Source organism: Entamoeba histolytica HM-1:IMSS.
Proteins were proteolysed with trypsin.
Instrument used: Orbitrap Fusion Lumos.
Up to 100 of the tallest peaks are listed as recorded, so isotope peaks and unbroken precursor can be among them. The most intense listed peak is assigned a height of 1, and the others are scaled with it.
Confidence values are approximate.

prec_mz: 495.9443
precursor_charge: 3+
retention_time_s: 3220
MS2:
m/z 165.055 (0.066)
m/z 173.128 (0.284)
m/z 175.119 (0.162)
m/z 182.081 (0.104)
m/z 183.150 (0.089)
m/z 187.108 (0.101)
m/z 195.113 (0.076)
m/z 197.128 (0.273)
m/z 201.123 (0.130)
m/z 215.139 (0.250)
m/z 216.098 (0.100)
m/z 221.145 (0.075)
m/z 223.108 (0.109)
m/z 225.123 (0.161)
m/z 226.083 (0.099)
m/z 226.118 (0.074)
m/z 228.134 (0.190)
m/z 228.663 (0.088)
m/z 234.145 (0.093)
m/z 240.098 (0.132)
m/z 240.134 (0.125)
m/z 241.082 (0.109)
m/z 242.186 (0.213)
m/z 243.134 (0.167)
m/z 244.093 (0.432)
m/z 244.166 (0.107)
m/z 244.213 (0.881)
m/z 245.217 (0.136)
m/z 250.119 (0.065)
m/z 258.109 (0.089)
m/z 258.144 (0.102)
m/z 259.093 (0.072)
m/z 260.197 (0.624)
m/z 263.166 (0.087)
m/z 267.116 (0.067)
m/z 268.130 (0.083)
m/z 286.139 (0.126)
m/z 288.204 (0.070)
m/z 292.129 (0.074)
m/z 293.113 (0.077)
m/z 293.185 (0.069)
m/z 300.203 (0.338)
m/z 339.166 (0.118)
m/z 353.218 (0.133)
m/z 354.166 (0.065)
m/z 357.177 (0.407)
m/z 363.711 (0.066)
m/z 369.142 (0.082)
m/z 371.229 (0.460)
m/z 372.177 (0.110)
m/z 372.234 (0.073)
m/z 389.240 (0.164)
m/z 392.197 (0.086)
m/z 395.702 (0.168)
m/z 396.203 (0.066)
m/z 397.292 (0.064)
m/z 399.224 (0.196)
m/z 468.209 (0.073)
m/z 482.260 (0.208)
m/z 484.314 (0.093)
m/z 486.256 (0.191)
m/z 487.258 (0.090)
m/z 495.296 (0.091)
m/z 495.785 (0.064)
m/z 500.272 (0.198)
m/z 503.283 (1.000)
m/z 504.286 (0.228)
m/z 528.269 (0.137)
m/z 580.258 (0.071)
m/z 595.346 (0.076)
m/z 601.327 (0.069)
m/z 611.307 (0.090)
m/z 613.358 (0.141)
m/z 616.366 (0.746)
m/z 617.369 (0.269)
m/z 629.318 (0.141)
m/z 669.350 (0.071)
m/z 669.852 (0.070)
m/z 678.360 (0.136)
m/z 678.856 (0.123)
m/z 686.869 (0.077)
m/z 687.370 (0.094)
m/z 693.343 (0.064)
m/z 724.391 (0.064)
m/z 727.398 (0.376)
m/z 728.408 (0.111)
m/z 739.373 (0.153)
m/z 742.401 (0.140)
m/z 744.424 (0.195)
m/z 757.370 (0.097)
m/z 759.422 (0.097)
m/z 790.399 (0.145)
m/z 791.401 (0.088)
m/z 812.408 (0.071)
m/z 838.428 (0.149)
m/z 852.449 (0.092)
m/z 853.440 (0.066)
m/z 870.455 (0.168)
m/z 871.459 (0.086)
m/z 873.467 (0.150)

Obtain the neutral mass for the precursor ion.
Taking the proton mass 1.00728 off the m/z and then multiplying by 3 gives 1484.811 Da.

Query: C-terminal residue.
It is lysine (K).

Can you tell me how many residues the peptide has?
Its length is 12 residues.

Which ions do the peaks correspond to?
b4-NH3^2 (234.145); b2 (242.186); y2 (260.197); int INE-H2O (339.166); b3-H2O (353.218); int ELE-H2O (354.166); int INE (357.177); y6-H2O^2 (363.711); b3 (371.229); int ELE (372.177); b3 iso1 (372.234); y3 (389.240); b4 (484.314); y4-NH3 (486.256); y4-NH3 iso1 (487.258); int KELE (500.272); y4 (503.283); y4 iso1 (504.286); b5-H2O (595.346); b5 (613.358); y5 (616.366); y5 iso1 (617.369); y11-NH3^2 (678.360); y11-NH3^2 iso1 (678.856); y11^2 (686.869); y11^2 iso1 (687.370); b6-H2O (724.391); y6-NH3 (727.398); y6-NH3 iso1 (728.408); b6 (742.401); y6 (744.424); b7-H2O (852.449); b7 (870.455); b7 iso1 (871.459); y7 (873.467)

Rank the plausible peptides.
1. IKELEEQINELK (0.99)

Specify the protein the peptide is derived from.
I/LWEQ domain protein (EHI_003930, C4M9B6), residues 350 to 361.

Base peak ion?
Peak m/z 503.283 -> y4: the last 4 residues (NELK), charge 1+.

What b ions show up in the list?
b2, b3, b4, b5, b6 and b7.